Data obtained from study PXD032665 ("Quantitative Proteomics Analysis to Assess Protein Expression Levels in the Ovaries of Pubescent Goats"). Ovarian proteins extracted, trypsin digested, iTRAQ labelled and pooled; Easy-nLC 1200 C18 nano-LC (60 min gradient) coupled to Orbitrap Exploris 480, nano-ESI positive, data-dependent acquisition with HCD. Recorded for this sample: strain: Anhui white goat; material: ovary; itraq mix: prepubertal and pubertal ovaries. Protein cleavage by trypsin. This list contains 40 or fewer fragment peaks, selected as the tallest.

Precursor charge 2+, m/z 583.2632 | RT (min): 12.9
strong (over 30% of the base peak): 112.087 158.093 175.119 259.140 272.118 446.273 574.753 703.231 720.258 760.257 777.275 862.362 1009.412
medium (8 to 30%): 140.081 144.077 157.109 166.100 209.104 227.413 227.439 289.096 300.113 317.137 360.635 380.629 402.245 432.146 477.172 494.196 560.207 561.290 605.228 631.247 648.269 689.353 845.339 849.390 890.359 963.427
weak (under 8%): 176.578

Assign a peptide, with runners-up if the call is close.
- RC[+57.0215]C[+57.0215]QDGLTR (very strong, 99%)

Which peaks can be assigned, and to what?
175.119,y1 +R
446.273,y4 +GLT
561.290,y5 +D
689.353,y6 +Q
849.390,y7 +C[+57.0215]
1009.412,y8 +C[+57.0215]
317.137,b2 +RC[+57.0215]
477.172,b3 +C[+57.0215]
605.228,b4 +Q
720.258,b5 +D
360.635,b5^2
777.275,b6 +G
890.359,b7 +L
157.109,y1-H2O
158.093,y1-NH3
259.140,y2-NH3
300.113,b2-NH3
703.231,b5-NH3
760.257,b6-NH3
380.629,b6-NH3^2
862.362,a7
574.753,precursor-NH3^2
289.096,int C[+57.0215]Q
112.087,Imm-R-NH3

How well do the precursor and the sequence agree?
-0.8 ppm, based on a calculated m/z of 583.2637.